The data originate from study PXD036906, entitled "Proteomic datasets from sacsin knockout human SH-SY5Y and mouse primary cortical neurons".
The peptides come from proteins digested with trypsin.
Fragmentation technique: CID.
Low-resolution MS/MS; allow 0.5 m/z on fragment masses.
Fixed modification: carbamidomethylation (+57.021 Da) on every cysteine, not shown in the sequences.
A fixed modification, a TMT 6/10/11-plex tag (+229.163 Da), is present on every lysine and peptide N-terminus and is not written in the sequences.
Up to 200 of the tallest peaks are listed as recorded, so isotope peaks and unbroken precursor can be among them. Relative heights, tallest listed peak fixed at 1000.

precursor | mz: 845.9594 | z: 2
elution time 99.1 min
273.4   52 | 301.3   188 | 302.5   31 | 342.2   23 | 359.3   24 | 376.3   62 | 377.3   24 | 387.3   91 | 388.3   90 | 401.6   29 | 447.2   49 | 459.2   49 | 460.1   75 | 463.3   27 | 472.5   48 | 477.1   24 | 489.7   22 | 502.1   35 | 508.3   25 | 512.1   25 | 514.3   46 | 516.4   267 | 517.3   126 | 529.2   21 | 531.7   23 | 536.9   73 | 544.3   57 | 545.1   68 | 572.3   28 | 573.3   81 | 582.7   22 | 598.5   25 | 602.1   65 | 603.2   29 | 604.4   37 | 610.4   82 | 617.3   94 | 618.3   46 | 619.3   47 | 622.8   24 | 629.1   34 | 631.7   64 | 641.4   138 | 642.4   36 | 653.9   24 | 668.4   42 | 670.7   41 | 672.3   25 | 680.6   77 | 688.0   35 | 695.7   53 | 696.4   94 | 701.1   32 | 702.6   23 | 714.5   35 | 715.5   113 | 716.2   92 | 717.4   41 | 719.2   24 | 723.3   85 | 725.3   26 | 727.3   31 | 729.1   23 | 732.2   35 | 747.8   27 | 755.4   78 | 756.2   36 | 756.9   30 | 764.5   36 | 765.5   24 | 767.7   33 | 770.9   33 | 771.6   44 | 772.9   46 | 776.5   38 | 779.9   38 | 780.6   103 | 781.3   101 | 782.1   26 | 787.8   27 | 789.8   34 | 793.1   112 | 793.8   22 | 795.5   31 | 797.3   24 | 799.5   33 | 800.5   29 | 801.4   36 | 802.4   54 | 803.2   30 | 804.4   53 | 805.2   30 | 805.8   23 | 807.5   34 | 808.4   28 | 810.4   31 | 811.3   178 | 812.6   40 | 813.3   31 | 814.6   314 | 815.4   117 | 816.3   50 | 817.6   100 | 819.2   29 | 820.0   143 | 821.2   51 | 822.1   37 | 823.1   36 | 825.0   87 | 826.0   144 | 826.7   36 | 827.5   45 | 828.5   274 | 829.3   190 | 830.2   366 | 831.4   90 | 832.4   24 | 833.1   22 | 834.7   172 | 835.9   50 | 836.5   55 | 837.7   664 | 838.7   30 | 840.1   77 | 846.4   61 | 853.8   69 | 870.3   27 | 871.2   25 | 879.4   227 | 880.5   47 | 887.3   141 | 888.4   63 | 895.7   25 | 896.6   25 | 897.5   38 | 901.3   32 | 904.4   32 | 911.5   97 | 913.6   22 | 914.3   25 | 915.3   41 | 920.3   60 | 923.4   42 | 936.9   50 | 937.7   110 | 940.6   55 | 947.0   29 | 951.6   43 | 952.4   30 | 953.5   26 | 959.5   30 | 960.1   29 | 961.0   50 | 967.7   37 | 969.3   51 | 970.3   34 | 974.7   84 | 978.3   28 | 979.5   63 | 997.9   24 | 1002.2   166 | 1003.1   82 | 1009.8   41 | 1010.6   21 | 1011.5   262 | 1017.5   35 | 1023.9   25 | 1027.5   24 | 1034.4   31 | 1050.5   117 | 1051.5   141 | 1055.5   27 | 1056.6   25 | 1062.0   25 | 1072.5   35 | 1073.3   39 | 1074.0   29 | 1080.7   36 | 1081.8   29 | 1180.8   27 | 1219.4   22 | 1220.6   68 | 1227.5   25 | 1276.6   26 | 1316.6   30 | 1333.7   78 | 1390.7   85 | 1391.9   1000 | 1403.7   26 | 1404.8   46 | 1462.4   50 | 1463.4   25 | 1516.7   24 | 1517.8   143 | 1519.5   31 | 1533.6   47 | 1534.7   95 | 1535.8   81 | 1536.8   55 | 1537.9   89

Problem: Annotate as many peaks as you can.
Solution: 359.3 = y3 +ALR, 619.3 = y5 +FL, 879.4 = y7 +PY, 1050.5 = y9 +NG, 1390.7 = y12 +PNE, 301.3 = b1 +A, 641.4 = b4 +PNE, 755.4 = b5 +N, 1072.5 = b8 +GPY, 1403.7 = b11 +FLA, 727.3 = a5, 642.4 = b4 13C, 756.2 = b5 13C, 880.5 = y7 13C

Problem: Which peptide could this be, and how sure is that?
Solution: APNENGPYFLALR
Probability correct: 98%

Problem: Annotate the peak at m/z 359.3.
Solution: You are looking at y3 at m/z 359.3, which corresponds to the last 3 residues (ALR), charge 1+.